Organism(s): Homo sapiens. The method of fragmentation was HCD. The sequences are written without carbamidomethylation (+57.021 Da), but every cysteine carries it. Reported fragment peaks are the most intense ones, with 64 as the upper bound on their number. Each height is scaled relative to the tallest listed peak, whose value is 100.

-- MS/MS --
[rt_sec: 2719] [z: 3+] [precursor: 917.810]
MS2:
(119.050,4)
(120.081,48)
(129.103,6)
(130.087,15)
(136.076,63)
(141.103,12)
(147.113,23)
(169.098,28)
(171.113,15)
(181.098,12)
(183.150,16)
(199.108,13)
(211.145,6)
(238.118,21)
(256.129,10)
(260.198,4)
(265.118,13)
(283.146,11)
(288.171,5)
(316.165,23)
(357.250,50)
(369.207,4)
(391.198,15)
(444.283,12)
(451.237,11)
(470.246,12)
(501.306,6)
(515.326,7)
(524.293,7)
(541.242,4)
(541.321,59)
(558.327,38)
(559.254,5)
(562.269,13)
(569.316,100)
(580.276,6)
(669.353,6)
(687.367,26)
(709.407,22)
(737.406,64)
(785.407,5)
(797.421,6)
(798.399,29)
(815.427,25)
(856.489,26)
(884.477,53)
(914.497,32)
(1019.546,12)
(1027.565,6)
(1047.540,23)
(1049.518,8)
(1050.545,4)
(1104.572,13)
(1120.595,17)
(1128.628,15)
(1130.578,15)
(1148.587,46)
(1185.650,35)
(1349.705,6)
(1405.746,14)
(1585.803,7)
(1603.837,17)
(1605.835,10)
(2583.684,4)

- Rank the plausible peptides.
  RAGGAGVPAFYTPTGYGTLVQEGGSPIK
How sure: 0.99
Other possibilities: none found

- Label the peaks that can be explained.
  * 120.081 = F immonium
* 129.103 = y1-H2O
* 130.087 = y1-NH3
* 136.076 = Y immonium
* 141.103 = int. PA-CO
* 147.113 = y1
* 169.098 = int. PA
* 171.113 = int. TP-CO
* 181.098 = int. TP-H2O
* 183.150 = int. PI-CO
* 199.108 = int. TP
* 211.145 = int. PI
* 238.118 = int. PTG-H2O
* 256.129 = int. PTG
* 260.198 = y2
* 265.118 = int. YT
* 316.165 = int. PAF
* 357.250 = y3
* 369.207 = b9++
* 444.283 = y4
* 470.246 = b6
* 501.306 = y5
* 541.321 = a7
* 558.327 = y6
* 569.316 = b7
* 580.276 = int. PAFYT
* 669.353 = y7-H2O
* 687.367 = y7
* 709.407 = a9
* 737.406 = b9
* 797.421 = y8-H2O
* 798.399 = y8-NH3
* 815.427 = y8
* 884.477 = b10
* 914.497 = y9
* 1019.546 = a11
* 1047.540 = b11
* 1120.595 = a12
* 1128.628 = y11
* 1130.578 = b12-H2O
* 1148.587 = b12
* 1185.650 = y12
* 1405.746 = y14
* 1603.837 = y16